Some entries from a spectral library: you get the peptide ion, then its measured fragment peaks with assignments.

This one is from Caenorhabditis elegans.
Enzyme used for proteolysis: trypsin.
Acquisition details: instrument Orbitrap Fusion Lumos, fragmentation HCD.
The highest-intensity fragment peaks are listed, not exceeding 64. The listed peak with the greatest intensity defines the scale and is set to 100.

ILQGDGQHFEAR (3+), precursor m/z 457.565
(564.254,100) <y10-NH3 2+>;(199.182,72) <a2>
(522.271,63) <y4>;(659.330,54) <y5>
(246.158,44) <y2>;(563.759,43) <y10-H2O 2+>
(1016.461,36) <y9>;(508.735,35) <y9 2+>
(175.120,27) <y1>;(422.709,26) <y7 2+>
(375.202,26) <y3>;(330.169,22) <y5 2+>
(629.307,20) <y11 2+>;(844.412,19) <y7>
(449.264,17);(227.177,15) <b2>
(882.345,15);(480.223,14) <y8 2+>
(685.449,14);(229.121,14)
(656.335,14);(555.738,13)
(555.245,13);(129.103,12)
(201.125,12);(611.785,11)
(178.247,11);(606.229,11)
(147.113,10);(572.763,10) <y10 2+>
(578.237,10);(242.152,9) <internal-LQ>
(554.755,9) <b10-NH3 2+>;(340.128,8)
(172.109,8);(499.731,8) <y9-H2O 2+>
(272.162,8);(110.072,8) <imm(H)>
(959.435,7) <y8>;(740.435,7)
(120.082,7) <imm(F)>;(468.185,7)
(385.191,7) <y6-H2O 2+>;(758.442,7)
(351.662,7);(588.229,7)
(186.088,6) <internal-QG>;(260.200,6)
(358.137,6) <internal-QGDG>;(787.386,6) <y6>
(169.061,6);(187.144,6)
(428.185,6);(734.385,6)
(922.104,6);(175.135,5)
(814.482,5);(214.758,5)
(148.072,5);(215.140,5)
(158.094,5) <y1-NH3>;(136.077,5)
(166.821,4);(148.552,4)
Confidence in the match: 0.99